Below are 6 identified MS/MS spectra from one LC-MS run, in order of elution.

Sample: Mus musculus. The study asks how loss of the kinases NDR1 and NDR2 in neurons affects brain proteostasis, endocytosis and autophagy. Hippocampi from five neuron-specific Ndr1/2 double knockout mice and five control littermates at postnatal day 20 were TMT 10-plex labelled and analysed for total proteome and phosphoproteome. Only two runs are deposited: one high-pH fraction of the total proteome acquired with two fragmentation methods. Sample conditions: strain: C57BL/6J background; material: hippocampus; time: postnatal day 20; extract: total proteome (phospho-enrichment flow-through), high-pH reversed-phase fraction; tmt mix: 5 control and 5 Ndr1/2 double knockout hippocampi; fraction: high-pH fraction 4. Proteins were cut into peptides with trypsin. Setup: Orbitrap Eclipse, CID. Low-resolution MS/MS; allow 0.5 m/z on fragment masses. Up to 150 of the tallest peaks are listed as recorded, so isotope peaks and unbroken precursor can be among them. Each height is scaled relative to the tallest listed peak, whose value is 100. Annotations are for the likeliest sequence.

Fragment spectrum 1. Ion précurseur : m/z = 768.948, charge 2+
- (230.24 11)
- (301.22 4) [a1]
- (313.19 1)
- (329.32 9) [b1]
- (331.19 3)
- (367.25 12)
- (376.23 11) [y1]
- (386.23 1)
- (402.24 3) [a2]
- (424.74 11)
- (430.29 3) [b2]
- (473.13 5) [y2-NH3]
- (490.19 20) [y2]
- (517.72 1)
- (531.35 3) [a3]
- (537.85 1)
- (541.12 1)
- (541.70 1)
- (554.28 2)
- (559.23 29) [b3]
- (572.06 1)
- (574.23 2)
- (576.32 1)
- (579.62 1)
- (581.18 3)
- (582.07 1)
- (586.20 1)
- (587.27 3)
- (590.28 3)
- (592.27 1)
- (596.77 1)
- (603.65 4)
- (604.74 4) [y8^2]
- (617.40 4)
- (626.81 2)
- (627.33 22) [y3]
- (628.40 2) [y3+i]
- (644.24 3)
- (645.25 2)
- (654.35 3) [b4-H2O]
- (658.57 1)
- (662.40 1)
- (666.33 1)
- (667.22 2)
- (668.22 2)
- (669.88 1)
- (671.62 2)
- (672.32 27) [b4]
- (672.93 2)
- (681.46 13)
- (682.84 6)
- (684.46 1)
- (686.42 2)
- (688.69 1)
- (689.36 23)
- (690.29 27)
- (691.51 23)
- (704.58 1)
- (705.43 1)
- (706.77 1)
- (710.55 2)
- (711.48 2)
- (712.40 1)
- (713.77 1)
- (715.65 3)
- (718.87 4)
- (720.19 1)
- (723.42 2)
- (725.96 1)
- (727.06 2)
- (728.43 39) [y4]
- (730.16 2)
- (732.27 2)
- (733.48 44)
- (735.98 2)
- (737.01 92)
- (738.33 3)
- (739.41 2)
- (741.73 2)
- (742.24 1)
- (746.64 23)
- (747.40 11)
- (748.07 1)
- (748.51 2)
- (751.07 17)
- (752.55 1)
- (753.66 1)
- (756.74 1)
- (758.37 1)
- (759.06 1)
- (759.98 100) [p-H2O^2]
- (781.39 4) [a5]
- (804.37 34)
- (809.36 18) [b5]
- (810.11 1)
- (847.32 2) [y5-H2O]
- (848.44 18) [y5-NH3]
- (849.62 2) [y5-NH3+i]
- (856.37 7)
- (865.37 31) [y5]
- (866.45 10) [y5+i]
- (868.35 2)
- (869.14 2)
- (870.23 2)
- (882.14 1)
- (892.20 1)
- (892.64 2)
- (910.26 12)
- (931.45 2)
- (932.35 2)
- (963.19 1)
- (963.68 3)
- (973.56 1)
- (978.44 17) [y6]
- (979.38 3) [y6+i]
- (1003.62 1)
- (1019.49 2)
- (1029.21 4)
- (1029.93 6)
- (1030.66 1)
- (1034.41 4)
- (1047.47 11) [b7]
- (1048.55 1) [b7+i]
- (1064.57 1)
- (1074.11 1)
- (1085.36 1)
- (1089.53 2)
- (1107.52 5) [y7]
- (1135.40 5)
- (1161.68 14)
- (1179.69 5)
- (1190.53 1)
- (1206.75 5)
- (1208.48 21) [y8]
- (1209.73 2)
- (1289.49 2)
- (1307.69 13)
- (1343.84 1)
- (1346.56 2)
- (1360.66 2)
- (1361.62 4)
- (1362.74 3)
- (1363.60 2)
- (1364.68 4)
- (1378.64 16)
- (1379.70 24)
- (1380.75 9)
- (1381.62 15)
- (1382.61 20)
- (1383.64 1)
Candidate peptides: {"[TMT6plex]-VTEIHTHNK[TMT6plex]": "99%"}
Mods: a TMT 6/10/11-plex tag on the N-terminus and a TMT 6/10/11-plex tag on K9; Chemical formula: C62[13C]8H115N17[15N]2O19; Protein match: Tumor necrosis factor alpha-induced protein 8-like protein 3 (Tnfaip8l3, Q3TBL6)

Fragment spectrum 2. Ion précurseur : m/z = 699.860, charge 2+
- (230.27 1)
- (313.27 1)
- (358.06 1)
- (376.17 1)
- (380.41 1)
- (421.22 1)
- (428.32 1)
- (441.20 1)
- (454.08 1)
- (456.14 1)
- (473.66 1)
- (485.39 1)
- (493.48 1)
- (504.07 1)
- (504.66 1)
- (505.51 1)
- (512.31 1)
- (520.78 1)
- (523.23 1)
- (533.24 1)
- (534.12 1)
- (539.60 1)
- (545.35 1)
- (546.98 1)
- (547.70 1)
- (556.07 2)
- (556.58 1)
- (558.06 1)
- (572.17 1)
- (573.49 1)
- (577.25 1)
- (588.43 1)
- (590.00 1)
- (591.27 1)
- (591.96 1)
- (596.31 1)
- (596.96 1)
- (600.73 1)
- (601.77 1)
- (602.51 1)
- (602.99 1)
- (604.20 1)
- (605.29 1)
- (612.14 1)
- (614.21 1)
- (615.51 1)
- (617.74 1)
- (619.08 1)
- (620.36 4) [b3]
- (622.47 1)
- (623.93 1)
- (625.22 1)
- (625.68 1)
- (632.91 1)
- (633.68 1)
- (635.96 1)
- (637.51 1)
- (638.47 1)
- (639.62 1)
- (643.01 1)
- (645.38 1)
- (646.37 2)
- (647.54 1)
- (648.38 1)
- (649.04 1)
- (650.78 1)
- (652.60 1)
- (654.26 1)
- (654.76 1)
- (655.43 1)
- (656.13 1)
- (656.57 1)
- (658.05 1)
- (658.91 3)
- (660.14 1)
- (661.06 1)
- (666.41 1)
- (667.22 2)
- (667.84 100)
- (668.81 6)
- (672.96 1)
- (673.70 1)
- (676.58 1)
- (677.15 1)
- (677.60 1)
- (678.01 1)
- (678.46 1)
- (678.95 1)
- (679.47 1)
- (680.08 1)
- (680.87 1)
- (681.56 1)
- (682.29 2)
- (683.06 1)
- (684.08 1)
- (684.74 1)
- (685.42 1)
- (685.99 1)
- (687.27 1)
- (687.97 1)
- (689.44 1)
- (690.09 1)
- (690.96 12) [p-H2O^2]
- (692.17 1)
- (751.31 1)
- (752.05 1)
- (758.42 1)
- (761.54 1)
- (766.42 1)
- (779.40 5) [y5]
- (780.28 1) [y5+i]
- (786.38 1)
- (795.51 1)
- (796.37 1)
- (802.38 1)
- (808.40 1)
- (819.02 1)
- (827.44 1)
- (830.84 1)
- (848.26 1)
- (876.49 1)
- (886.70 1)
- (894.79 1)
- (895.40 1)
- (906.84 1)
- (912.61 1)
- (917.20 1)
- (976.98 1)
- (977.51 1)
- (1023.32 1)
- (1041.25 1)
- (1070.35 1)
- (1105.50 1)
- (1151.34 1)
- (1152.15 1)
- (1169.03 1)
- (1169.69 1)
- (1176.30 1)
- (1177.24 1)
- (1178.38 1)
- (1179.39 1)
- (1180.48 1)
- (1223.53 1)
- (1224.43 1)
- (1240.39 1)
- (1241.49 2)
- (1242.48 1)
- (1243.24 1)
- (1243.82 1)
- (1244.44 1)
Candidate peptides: {"[TMT6plex]-QM[Oxidation]DMGSQK[TMT6plex]": "90%"}
Mods: a TMT 6/10/11-plex tag on the N-terminus, oxidation on M2 and a TMT 6/10/11-plex tag on K8; Chemical formula: C51[13C]8H101N13[15N]2O19S2; Protein match: Centriole, cilia and spindle-associated protein (Ccsap, Q8QZT2)

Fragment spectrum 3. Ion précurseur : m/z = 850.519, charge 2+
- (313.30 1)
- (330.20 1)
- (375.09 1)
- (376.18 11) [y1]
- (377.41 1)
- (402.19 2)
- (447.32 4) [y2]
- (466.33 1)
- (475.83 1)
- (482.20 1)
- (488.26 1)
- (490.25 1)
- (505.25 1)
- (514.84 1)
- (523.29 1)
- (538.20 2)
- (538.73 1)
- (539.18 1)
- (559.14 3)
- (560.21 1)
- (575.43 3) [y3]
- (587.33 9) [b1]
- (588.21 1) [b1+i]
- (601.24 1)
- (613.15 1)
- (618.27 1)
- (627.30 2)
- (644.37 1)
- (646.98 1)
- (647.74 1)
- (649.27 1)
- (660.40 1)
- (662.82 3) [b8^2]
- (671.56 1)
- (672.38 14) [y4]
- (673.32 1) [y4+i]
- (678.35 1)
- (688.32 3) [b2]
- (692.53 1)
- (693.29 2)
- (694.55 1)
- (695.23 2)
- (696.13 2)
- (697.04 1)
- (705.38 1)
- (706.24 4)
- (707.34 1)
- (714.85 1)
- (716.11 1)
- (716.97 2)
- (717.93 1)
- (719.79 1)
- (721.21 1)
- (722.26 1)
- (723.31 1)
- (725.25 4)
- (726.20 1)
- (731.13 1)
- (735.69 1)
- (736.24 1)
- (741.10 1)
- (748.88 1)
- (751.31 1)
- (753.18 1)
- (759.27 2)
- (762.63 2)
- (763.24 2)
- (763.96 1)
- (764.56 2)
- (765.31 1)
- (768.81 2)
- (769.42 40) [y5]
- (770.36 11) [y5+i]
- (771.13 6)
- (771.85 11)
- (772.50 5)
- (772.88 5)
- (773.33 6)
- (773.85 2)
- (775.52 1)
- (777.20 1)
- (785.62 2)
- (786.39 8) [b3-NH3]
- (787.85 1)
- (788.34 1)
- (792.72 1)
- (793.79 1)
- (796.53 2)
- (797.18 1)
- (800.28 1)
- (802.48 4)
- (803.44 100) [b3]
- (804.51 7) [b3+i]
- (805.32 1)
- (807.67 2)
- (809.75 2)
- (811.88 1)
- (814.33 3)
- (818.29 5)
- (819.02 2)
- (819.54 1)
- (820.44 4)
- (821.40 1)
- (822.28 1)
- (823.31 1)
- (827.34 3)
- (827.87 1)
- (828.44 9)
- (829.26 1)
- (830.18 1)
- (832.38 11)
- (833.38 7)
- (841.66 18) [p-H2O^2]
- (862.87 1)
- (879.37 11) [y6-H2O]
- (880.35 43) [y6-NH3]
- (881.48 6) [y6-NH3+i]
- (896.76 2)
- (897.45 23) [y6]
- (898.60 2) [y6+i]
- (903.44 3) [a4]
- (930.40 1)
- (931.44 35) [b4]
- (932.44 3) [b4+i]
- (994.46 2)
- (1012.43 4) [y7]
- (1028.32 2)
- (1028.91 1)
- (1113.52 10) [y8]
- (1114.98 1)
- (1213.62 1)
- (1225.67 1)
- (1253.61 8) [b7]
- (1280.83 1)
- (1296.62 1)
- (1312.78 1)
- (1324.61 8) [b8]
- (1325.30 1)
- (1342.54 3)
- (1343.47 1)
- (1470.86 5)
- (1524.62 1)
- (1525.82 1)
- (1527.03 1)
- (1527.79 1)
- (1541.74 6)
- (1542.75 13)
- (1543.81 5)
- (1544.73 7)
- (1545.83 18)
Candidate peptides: {"[TMT6plex]-K[TMT6plex]TDQPPQAK[TMT6plex]": "99%"}
Mods: a TMT 6/10/11-plex tag on the N-terminus, a TMT 6/10/11-plex tag on K1 and a TMT 6/10/11-plex tag on K9; Chemical formula: C67[13C]12H133N16[15N]3O21; Protein match: Heat shock 70 kDa protein 4 (Hspa4, Q61316)

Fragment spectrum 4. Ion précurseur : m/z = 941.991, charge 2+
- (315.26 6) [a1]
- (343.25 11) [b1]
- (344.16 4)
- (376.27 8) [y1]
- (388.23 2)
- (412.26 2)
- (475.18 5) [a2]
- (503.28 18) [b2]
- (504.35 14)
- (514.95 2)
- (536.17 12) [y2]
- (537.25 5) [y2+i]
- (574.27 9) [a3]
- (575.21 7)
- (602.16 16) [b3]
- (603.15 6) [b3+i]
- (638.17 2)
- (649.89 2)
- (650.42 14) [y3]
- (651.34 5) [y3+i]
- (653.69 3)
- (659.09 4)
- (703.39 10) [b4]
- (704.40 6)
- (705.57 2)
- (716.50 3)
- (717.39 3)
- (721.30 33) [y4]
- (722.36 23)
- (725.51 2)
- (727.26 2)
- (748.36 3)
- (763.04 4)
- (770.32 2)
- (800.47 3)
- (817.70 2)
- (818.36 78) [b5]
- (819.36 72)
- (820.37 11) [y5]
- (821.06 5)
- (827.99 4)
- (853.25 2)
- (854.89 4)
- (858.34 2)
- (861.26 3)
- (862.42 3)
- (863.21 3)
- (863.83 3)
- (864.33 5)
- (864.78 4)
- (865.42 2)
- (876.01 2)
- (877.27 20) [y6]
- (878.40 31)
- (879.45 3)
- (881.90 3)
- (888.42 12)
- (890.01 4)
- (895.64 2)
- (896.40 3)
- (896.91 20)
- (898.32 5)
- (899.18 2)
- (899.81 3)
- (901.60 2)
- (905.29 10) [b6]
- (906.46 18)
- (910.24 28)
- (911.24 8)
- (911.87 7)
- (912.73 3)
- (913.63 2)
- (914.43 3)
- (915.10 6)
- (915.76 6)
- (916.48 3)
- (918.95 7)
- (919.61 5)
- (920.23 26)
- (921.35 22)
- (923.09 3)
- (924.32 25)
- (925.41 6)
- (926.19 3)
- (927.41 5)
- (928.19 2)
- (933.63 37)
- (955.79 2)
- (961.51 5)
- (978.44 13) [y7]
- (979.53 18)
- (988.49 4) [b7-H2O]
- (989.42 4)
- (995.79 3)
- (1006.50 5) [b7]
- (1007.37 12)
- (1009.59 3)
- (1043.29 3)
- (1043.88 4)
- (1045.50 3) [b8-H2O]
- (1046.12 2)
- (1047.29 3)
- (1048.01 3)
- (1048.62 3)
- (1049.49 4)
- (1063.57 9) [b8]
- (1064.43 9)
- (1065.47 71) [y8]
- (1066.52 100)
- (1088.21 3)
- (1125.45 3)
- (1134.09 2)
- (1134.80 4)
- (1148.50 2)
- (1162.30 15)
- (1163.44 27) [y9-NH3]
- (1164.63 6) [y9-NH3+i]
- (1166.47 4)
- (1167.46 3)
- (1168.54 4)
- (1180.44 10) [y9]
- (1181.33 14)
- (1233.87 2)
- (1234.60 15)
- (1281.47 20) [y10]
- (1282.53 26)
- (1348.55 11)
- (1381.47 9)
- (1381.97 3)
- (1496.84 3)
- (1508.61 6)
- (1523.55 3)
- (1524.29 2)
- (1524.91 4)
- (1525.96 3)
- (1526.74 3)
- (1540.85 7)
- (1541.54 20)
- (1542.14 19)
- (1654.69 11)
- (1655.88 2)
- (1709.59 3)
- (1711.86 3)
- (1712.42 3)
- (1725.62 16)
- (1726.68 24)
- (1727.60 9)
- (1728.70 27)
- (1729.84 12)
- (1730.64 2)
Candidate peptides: {"[TMT6plex]-IC[Carbamidomethyl]VTDSTGVANC[Carbamidomethyl]K[TMT6plex]": "99%"}
Mods: a TMT 6/10/11-plex tag on the N-terminus, carbamidomethylation on C2, carbamidomethylation on C12 and a TMT 6/10/11-plex tag on K13; Chemical formula: C72[13C]8H137N19[15N]2O26S2; Protein match: Claudin-10 (Cldn10, Q9Z0S6)

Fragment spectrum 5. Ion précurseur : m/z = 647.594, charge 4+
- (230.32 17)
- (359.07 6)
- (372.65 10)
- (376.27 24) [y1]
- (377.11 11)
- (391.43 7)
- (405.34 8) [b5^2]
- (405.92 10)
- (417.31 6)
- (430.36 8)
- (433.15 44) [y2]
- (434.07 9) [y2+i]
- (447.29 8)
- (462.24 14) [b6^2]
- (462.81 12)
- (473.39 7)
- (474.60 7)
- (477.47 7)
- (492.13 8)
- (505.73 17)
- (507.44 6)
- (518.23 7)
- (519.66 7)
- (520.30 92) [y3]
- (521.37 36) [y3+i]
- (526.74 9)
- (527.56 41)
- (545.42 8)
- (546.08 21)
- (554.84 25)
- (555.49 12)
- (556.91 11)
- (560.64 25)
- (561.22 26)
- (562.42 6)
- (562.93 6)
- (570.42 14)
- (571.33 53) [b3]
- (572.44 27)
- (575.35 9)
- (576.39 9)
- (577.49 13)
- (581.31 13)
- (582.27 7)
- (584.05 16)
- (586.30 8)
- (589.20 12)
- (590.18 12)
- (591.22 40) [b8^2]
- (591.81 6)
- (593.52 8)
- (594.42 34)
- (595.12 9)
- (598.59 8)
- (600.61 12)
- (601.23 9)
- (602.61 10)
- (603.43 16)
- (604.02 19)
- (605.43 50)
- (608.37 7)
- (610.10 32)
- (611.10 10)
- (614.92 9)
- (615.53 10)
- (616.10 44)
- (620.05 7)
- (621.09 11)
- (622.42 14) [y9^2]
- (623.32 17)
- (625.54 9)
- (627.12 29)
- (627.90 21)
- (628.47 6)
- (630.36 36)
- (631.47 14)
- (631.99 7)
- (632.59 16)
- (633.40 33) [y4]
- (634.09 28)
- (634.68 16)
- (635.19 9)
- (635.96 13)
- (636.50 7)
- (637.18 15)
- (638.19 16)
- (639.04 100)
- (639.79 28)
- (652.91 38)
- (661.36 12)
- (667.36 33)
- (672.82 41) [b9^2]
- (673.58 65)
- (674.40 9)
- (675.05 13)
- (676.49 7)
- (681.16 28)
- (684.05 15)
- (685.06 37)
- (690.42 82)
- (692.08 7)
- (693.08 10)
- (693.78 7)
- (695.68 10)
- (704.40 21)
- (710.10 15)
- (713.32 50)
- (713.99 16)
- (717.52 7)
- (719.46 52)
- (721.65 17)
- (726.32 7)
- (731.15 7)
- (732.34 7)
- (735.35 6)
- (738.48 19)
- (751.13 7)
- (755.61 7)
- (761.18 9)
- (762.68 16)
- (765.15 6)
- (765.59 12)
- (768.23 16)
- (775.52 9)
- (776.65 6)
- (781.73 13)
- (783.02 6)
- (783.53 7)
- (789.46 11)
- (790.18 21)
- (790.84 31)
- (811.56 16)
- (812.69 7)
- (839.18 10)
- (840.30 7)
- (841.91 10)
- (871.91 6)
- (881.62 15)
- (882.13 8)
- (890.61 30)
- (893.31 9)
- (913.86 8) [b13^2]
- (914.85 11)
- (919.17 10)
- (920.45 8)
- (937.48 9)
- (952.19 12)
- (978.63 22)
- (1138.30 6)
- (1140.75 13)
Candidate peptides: {"[TMT6plex]-IVETHNEEYPHTFQISGK[TMT6plex]": "99%"}
Mods: a TMT 6/10/11-plex tag on the N-terminus and a TMT 6/10/11-plex tag on K18; Chemical formula: C111[13C]8H181N27[15N]2O35; Protein match: FYVE, RhoGEF and PH domain-containing protein 4 (Fgd4, Q91ZT5)

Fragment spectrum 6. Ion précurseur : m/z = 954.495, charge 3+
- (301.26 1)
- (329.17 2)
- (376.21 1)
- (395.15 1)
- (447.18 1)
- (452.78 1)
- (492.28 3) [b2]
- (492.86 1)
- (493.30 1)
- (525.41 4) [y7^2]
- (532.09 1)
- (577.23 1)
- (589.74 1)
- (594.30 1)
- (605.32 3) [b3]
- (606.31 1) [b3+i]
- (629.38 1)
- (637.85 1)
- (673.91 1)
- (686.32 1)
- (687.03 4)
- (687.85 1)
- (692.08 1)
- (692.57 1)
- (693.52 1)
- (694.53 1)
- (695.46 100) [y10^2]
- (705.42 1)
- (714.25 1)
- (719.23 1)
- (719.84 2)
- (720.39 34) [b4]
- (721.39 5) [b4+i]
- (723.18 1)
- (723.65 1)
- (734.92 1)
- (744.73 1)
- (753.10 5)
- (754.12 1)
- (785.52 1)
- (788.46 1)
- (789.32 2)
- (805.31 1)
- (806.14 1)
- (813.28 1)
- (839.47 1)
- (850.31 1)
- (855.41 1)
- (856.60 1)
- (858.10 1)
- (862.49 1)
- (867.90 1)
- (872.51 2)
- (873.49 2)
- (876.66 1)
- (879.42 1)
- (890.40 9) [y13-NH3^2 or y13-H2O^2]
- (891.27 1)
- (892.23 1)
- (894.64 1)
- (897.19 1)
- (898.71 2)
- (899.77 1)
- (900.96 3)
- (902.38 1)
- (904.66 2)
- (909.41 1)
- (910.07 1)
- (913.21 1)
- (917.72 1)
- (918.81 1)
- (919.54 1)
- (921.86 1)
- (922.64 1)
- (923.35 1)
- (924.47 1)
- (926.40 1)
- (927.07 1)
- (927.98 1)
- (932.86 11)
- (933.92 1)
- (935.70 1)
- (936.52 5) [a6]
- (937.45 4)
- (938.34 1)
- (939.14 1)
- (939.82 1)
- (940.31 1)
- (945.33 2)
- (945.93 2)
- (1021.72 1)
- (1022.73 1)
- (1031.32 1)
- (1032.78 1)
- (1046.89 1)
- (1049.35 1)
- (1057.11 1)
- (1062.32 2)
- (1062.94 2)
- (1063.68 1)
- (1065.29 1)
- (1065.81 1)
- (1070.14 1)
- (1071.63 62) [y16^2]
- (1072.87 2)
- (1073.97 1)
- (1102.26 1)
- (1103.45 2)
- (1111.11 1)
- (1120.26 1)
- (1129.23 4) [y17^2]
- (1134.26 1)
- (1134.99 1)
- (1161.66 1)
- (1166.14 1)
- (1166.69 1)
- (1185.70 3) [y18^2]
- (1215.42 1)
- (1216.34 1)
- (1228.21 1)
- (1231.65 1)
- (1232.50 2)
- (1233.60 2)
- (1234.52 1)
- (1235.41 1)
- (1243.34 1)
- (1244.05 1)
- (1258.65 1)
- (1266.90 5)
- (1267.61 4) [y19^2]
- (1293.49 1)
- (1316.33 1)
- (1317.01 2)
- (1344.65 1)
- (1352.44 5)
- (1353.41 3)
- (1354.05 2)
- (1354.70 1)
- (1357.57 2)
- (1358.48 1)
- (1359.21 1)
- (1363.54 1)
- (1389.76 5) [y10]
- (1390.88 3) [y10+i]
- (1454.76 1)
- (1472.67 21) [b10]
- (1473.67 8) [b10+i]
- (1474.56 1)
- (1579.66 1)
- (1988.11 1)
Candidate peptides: {"[TMT6plex]-VYIDPFTYEDPNEAVREFAK[TMT6plex]": "99%"}
Mods: a TMT 6/10/11-plex tag on the N-terminus and a TMT 6/10/11-plex tag on K20; Chemical formula: C127[13C]8H199N27[15N]2O39